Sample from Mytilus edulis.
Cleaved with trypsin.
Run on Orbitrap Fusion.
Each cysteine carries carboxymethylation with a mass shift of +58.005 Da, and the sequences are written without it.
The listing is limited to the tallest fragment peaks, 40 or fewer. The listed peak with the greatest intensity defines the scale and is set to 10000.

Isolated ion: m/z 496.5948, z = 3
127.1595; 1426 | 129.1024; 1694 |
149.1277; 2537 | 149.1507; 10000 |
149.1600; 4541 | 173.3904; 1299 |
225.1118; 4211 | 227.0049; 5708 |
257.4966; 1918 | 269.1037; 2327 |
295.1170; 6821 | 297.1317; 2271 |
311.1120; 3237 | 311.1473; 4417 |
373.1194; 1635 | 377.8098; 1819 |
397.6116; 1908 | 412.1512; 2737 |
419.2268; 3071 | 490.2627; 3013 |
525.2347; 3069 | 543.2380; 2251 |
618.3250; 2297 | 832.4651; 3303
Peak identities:
y_4 419.2268
y_5 +A 490.2627
y_6 +Q 618.3250
y_8 +TL 832.4651
b_5 543.2380
y_1-H2O 129.1024
b_4-H2O 412.1512
b_5-H2O 525.2347
Top hit: EGENIITLQAGTNK (prob. 90%)
Modified residues: none
Calculated mass: 1486.7627 Da
Share of listed intensity explained: 28%
Bonds covered: 5 of 13